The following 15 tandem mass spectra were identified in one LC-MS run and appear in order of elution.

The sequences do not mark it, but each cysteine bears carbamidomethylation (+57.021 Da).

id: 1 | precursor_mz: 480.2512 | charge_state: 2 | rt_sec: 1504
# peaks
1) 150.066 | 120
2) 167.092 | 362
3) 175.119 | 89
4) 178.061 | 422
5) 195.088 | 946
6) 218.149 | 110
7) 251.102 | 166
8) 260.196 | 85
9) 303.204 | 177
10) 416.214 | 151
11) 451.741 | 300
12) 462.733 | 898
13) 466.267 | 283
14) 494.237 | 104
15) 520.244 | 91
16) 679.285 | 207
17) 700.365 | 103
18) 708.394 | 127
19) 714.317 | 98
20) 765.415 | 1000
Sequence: GHGLEYGVK
Estimated confidence: very strong, 99%
What each peak is:
- a(2), 167.092
- b(2), 195.088
- y(3), 303.204
- y(8)^2, 451.741
- y(4), 466.267
- b(5), 494.237
- y(6), 708.394
- b(7), 714.317
- y(7), 765.415

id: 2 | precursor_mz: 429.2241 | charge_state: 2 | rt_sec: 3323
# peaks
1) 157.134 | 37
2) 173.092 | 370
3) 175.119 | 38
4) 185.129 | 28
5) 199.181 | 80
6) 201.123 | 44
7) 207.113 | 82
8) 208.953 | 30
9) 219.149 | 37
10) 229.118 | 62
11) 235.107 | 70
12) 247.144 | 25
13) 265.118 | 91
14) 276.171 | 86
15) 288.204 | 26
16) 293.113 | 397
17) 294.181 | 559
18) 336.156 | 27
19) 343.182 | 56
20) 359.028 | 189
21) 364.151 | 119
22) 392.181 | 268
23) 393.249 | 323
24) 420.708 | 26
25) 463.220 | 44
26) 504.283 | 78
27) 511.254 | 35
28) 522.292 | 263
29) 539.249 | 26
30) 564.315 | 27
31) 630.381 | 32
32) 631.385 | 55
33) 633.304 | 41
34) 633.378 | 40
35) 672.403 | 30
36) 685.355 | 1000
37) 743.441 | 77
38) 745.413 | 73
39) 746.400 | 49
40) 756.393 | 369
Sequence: TAYEVFK
Estimated confidence: very strong, 99%
What each peak is:
- b(2), 173.092
- int EV-28, 201.123
- int AY-28, 207.113
- int VF-28, 219.149
- int EV, 229.118
- int AY, 235.107
- int VF, 247.144
- int YE-28, 265.118
- y(2)-18, 276.171
- int YE, 293.113
- y(2), 294.181
- b(3), 336.156
- y(5)^2, 343.182
- int AYE, 364.151
- int YEV, 392.181
- y(3), 393.249
- prec-17^2, 420.708
- int AYEV, 463.220
- y(4)-18, 504.283
- y(4), 522.292
- int YEVF, 539.249
- y(5), 685.355
- y(6), 756.393

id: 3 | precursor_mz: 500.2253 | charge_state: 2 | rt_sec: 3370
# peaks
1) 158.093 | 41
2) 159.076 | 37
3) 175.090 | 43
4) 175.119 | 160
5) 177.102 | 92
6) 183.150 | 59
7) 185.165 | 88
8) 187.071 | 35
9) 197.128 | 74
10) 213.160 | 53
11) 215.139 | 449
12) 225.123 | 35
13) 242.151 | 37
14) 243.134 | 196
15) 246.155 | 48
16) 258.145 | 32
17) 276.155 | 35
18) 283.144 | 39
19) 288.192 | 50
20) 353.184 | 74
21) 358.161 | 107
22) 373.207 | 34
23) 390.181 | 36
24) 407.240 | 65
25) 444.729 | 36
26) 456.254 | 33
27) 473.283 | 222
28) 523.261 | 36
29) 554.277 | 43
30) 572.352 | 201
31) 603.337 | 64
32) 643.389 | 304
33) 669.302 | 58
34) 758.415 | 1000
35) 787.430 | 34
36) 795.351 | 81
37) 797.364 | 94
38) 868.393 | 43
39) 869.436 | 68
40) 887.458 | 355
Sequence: MAQDFTMR
Estimated confidence: strong, 90%
What each peak is:
- y(1)-17, 158.093
- a(2), 175.090
- y(1), 175.119
- y(3)-17, 390.181
- y(4), 554.277
- y(5), 669.302
- y(6), 797.364
- y(7), 868.393
Likely also present: LEDAVNIAR (2+, m/z 500.77): b(2) 243.134, y(2) 246.155, b(3) 358.161, y(4) 473.283, y(5) 572.352, y(6) 643.389, y(7) 758.415, y(8) 887.458

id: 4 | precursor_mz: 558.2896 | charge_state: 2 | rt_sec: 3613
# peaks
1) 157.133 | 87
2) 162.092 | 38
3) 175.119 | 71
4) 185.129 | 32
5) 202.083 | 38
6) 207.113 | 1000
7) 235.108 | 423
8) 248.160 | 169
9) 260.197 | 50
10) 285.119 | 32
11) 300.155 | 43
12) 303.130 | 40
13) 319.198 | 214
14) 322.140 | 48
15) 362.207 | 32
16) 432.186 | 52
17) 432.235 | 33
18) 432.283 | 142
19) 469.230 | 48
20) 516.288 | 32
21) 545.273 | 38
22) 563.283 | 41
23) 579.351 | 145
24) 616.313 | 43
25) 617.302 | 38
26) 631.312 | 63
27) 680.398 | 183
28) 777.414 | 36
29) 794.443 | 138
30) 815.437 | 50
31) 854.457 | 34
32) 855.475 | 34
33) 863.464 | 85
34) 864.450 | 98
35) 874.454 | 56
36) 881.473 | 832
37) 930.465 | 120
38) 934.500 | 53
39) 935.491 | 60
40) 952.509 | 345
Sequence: YASNTFLATK
Estimated confidence: very strong, 99%
What each peak is:
- int SN, 202.083
- a(2), 207.113
- b(2), 235.108
- y(2), 248.160
- int SNT-18, 285.119
- int SNT, 303.130
- y(3), 319.198
- b(3), 322.140
- int TFL, 362.207
- y(8)-18^2, 432.235
- y(4), 432.283
- y(5), 579.351
- y(6), 680.398
- y(7)-17, 777.414
- y(7), 794.443
- y(8)-18, 863.464
- y(8)-17, 864.450
- y(8), 881.473
- y(9)-18, 934.500
- y(9)-17, 935.491
- y(9), 952.509
Likely also present: AIDALDQAAAR (2+, m/z 557.80): y(1) 175.119, b(2) 185.129, b(3) 300.155, y(5) 516.288, y(6) 631.312, y(8) 815.437, y(9) 930.465

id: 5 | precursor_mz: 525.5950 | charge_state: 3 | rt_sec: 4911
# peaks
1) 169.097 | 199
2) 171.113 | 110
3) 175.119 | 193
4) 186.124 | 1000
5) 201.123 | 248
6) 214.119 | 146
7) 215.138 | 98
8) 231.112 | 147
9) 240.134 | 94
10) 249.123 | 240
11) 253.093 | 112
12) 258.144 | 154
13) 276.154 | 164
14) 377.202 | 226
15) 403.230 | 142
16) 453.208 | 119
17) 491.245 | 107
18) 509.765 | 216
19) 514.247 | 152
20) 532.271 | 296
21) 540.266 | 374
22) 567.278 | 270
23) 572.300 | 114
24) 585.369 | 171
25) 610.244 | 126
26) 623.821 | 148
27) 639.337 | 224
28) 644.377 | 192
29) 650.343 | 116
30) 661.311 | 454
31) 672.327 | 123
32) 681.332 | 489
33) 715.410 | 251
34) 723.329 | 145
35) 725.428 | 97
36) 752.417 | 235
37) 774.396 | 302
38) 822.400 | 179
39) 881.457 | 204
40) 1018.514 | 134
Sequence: NVDIDHELVYTEK
Estimated confidence: very strong, 99%
What each peak is:
- a(2), 186.124
- b(2), 214.119
- int DH, 253.093
- y(2)-18, 258.144
- y(2), 276.154
- y(3), 377.202
- y(8)^2, 509.765
- y(4), 540.266
- y(9)^2, 567.278
- y(10)^2, 623.821
- y(5), 639.337
- y(11)-18^2, 672.327
- y(11)^2, 681.332
- y(6), 752.417
- y(7), 881.457
- y(8), 1018.514

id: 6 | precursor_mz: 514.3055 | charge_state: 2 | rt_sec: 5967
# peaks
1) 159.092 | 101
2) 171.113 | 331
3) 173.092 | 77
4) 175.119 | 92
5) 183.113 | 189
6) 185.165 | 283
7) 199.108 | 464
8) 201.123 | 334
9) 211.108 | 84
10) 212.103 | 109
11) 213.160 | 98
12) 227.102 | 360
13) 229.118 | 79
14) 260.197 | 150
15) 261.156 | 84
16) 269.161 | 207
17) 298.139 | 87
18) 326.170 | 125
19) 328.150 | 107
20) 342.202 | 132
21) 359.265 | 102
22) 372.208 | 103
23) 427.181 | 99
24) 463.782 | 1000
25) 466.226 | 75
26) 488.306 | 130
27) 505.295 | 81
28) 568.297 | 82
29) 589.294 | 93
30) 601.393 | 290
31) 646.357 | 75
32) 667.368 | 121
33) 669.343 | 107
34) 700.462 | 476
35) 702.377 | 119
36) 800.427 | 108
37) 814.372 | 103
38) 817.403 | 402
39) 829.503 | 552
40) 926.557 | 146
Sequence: TPEVLEVLK
Estimated confidence: very strong, 99%
What each peak is:
- a(2), 171.113
- int VL-28, 185.165
- b(2), 199.108
- int EV-28, 201.123
- int EV-18, 211.108
- int VL, 213.160
- int PE, 227.102
- int EV, 229.118
- y(2), 260.197
- int PEV, 326.170
- b(3), 328.150
- int EVL, 342.202
- y(3), 359.265
- y(8)^2, 463.782
- y(4), 488.306
- prec-18^2, 505.295
- int PEVLE, 568.297
- y(5), 601.393
- int PEVLEV, 667.368
- b(6), 669.343
- y(6), 700.462
- y(7), 829.503
- y(8), 926.557

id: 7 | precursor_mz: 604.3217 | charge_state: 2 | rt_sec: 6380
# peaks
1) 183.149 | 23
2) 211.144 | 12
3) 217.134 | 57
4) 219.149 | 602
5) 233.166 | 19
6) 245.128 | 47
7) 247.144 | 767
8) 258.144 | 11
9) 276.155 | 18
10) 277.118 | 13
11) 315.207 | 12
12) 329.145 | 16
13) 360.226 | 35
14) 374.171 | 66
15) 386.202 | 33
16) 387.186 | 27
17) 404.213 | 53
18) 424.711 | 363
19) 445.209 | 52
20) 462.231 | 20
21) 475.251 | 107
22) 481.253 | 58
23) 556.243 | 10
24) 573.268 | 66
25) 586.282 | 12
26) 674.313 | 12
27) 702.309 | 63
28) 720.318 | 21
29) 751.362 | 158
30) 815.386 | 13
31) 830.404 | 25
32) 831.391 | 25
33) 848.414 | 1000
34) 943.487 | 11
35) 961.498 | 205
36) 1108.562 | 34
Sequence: VFLPFEAQEK
Estimated confidence: very strong, 99%
What each peak is:
- int LP-28, 183.149
- int LP, 211.144
- int PF-28, 217.134
- a(2), 219.149
- int PF, 245.128
- b(2), 247.144
- y(2)-18, 258.144
- y(2), 276.155
- int FE, 277.118
- int EAQ, 329.145
- b(3), 360.226
- int PFE, 374.171
- y(3)-18, 386.202
- y(3)-17, 387.186
- y(3), 404.213
- y(7)^2, 424.711
- int PFEA, 445.209
- y(4), 475.251
- y(8)^2, 481.253
- int PFEAQ, 573.268
- y(5)-18, 586.282
- int PFEAQE, 702.309
- y(6), 751.362
- y(7)-18, 830.404
- y(7)-17, 831.391
- y(7), 848.414
- y(8)-18, 943.487
- y(8), 961.498
- y(9), 1108.562

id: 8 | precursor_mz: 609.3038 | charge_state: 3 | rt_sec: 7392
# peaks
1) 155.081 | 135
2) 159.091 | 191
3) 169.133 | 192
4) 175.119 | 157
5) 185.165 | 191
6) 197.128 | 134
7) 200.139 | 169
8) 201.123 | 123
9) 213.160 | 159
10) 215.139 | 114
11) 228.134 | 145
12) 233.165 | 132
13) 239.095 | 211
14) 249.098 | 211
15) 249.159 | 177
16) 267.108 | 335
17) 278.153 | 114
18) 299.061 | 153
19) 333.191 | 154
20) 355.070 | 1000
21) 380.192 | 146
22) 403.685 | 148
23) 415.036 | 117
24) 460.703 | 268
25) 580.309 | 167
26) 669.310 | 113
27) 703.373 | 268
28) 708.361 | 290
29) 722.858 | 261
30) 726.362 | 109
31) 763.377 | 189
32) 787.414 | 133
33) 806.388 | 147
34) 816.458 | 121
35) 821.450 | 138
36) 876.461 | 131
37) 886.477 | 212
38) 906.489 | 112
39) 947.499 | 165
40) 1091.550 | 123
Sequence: HASPFEHNIIAFEWK
Estimated confidence: strong, 90%
What each peak is:
- immonium W, 159.091
- y(2), 333.191
- b(7)^2, 403.685
- b(8)^2, 460.703
- b(6), 669.310
- y(11)-18^2, 708.361

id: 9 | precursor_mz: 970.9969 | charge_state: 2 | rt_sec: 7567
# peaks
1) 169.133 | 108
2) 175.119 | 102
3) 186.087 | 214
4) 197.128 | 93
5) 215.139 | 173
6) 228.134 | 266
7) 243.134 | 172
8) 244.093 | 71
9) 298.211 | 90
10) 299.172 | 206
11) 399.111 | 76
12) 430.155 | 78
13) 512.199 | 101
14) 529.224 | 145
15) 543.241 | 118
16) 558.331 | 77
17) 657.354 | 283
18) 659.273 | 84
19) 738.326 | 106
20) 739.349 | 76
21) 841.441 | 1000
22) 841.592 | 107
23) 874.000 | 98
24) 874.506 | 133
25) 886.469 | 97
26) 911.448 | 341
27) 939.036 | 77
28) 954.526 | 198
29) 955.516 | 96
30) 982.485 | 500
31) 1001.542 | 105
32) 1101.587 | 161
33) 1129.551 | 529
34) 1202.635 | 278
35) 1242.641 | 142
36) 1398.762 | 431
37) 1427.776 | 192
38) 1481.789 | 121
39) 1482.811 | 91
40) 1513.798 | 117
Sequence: INAEDPVTFIPSPGQVEK
Estimated confidence: strong, 90%
What each peak is:
- int PV-28, 169.133
- int NA, 186.087
- int PV, 197.128
- b(2), 228.134
- b(3), 299.172
- int NAED, 430.155
- b(5), 543.241
- int PVTFI, 558.331
- y(6), 657.354
- y(8), 841.441
- y(9), 954.526
- y(10), 1101.587
- y(11), 1202.635
- y(13), 1398.762
- y(14), 1513.798

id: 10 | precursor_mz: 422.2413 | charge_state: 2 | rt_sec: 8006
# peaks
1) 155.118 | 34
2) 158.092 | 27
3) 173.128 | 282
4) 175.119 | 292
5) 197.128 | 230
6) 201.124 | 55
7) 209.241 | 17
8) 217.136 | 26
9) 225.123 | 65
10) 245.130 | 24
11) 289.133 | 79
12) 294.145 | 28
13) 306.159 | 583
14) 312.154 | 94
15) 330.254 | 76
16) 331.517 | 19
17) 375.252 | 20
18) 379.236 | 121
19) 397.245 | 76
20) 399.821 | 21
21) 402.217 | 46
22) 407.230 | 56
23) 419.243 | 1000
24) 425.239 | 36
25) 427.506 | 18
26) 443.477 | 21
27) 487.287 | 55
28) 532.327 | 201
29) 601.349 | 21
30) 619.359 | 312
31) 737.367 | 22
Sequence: [-17.0265]-QLSLLMR
Estimated confidence: very strong, 99%
What each peak is:
- y(1)-17, 158.092
- int LS-28, 173.128
- y(1), 175.119
- a(2), 197.128
- int LS, 201.124
- int LM-28, 217.136
- b(2), 225.123
- int LM, 245.130
- y(2)-17, 289.133
- b(3)-18, 294.145
- y(2), 306.159
- b(3), 312.154
- a(4), 397.245
- y(3)-17, 402.217
- b(4)-18, 407.230
- y(3), 419.243
- b(4), 425.239
- y(4), 532.327
- y(5)-18, 601.349
- y(5), 619.359

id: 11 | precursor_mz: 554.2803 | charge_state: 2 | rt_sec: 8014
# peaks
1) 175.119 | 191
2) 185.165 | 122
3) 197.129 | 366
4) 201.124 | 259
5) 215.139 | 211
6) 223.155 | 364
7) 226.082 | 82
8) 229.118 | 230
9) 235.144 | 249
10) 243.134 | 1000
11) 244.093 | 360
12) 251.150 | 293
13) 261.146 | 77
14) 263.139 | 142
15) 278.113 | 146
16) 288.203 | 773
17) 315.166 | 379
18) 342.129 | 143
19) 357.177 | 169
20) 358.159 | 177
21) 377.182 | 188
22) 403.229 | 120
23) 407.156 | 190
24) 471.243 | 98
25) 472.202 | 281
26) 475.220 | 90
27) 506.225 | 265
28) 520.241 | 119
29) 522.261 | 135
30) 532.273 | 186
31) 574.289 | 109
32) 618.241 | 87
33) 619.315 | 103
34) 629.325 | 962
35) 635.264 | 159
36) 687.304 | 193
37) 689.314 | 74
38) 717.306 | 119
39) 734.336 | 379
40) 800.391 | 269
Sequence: VYNELDLEL
Estimated confidence: very strong, 99%
What each peak is:
- a(2), 235.144
- y(2)-18, 243.134
- y(2), 261.146
- b(2), 263.139
- int NEL, 357.177
- int ELD, 358.159
- b(3), 377.182
- int YNE, 407.156
- y(4)-18, 471.243
- int NELD, 472.202
- b(4), 506.225
- int YNEL, 520.241
- b(5), 619.315
- b(6)-17, 717.306
- b(6), 734.336
Likely also present: HISYGEIKDVLSELPEDIR (4+, m/z 554.04): y(1) 175.119, b(2) 251.150, y(2) 288.203, y(3) 403.229, y(4) 532.273, y(5) 629.325, b(7) 800.391

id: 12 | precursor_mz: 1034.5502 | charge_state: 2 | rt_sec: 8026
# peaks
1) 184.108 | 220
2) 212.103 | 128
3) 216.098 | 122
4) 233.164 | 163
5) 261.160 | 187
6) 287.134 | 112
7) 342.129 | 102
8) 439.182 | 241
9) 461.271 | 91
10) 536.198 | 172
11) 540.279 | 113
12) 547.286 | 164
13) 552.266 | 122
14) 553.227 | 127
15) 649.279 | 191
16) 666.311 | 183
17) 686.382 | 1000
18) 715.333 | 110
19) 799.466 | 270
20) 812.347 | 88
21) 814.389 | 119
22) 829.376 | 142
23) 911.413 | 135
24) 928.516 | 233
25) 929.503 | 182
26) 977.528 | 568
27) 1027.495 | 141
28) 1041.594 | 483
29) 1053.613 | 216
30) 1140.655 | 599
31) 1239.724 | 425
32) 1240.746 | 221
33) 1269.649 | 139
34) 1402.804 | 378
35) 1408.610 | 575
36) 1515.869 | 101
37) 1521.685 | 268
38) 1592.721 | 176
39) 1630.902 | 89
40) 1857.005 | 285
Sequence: NPPEDIYVVIEIPQGSAVK
Estimated confidence: very strong, 99%
What each peak is:
- a(2), 184.108
- b(2), 212.103
- int GSA, 216.098
- int PED, 342.129
- int PPED, 439.182
- y(5), 461.271
- b(5)-17, 536.198
- int PQGSAV, 540.279
- int PPEDI, 552.266
- b(5), 553.227
- b(6)-17, 649.279
- b(6), 666.311
- y(7), 686.382
- int PPEDIY, 715.333
- y(8), 799.466
- b(7)-17, 812.347
- b(7), 829.376
- b(8)-17, 911.413
- y(9), 928.516
- y(18)^2, 977.528
- b(9), 1027.495
- y(10), 1041.594
- y(11), 1140.655
- y(12), 1239.724
- b(11), 1269.649
- y(13), 1402.804
- y(14), 1515.869
- y(15), 1630.902
- y(17), 1857.005

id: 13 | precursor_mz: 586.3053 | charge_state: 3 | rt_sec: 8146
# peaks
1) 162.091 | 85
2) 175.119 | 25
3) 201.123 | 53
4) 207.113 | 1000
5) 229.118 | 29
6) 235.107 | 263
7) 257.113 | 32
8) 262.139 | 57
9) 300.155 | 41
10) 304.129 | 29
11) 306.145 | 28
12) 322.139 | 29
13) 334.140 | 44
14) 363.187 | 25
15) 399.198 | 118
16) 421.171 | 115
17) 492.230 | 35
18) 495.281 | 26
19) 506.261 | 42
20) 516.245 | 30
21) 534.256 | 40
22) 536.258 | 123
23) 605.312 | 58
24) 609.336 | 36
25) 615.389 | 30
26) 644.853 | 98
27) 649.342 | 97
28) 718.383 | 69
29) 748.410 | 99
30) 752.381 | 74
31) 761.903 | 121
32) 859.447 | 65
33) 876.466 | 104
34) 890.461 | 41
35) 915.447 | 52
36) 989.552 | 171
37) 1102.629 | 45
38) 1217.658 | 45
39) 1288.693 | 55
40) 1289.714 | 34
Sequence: SFSFADILQVLHHDK
Estimated confidence: very strong, 99%
What each peak is:
- int DI-28, 201.123
- a(2), 207.113
- int DI, 229.118
- b(2), 235.107
- y(2), 262.139
- int ADI, 300.155
- b(3)-18, 304.129
- int SFA, 306.145
- b(3), 322.139
- int FAD, 334.140
- y(3), 399.198
- int SFAD, 421.171
- y(8)^2, 495.281
- y(4), 536.258
- y(10)^2, 609.336
- y(11)^2, 644.853
- y(5), 649.342
- y(12)^2, 718.383
- y(6), 748.410
- y(13)^2, 761.903
- y(7)-17, 859.447
- y(7), 876.466
- y(8), 989.552
- y(9), 1102.629
- y(10), 1217.658
- y(11), 1288.693

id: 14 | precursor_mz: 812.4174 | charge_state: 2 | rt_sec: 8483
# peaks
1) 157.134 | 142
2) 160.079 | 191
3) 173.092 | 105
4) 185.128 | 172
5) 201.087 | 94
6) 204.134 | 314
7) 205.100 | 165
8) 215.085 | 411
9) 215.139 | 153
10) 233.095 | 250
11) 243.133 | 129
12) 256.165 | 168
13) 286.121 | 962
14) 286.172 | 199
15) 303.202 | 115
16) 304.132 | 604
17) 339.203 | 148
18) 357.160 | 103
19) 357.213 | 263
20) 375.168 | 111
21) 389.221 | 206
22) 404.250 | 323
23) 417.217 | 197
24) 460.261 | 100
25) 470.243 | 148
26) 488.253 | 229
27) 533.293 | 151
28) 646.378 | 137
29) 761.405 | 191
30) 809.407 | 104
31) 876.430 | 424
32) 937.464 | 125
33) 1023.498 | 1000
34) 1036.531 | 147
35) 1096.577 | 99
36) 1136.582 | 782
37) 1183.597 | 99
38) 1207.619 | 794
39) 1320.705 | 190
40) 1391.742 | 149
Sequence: MTALALFDDLETVGK
Estimated confidence: very strong, 99%
What each peak is:
- int AL-28, 157.134
- int TA, 173.092
- int AL, 185.128
- y(2), 204.134
- a(2), 205.100
- b(2)-18, 215.085
- b(2), 233.095
- int ALA, 256.165
- b(3)-18, 286.121
- y(3), 303.202
- b(3), 304.132
- int TALA, 357.213
- a(4), 389.221
- y(4), 404.250
- b(4), 417.217
- a(5), 460.261
- b(5)-18, 470.243
- b(5), 488.253
- y(5), 533.293
- y(6), 646.378
- y(7), 761.405
- y(8), 876.430
- y(9), 1023.498
- y(10), 1136.582
- y(11), 1207.619
- y(12), 1320.705
- y(13), 1391.742
Likely also present: ELEAFVQFASELDK (2+, m/z 813.41): b(2) 243.133, y(7) 809.407, y(8) 937.464, y(9) 1036.531, y(10) 1183.597

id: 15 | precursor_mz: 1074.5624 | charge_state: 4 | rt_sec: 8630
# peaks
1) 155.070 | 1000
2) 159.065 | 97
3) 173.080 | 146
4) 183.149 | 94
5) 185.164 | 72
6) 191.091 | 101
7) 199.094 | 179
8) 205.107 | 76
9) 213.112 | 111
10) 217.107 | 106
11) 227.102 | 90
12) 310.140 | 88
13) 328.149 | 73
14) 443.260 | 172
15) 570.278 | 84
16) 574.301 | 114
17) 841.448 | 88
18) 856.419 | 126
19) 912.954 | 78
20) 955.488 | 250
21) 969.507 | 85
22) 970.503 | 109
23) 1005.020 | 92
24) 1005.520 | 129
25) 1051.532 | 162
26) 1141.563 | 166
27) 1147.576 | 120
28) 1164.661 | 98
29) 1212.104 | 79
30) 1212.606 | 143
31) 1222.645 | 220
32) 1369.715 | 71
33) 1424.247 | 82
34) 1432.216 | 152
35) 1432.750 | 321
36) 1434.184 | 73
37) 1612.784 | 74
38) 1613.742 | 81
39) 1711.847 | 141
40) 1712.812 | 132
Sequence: GPNIKPLPEFEPLPETIEGEVALIVEDNITTDHIMPAGAK
Estimated confidence: strong, 90%
What each peak is:
- int PET-18, 310.140
- int PET, 328.149
- y(5), 443.260
- int PETIE, 570.278
- y(6), 574.301
- y(16)^2, 856.419
- y(17)^2, 912.954
- y(18)^2, 969.507
- y(19)^2, 1005.020
- y(19)^2 13C, 1005.520
- y(11), 1141.563
- y(22)^2, 1147.576
- y(23)^2, 1212.104
- y(23)^2 13C, 1212.606
- b(11), 1222.645
- y(27)^2, 1432.216
- y(15), 1612.784
- y(16), 1711.847

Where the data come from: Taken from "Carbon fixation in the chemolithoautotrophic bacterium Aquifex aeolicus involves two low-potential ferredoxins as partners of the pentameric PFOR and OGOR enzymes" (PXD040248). The sample was sourced from Aquifex aeolicus. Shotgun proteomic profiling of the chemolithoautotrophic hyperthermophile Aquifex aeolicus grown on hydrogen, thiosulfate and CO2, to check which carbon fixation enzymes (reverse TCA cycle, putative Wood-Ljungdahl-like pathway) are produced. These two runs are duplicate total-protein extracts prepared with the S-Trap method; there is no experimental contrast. The sample: strain: VF5; material: cells; medium: SME mineral medium with thiosulfate under H2/CO2; time: late exponential phase; extract: total protein extract (5% SDS), S-Trap digestion. The proteins were cleaved with trypsin. Recorded with HCD fragmentation (instrument: Q Exactive).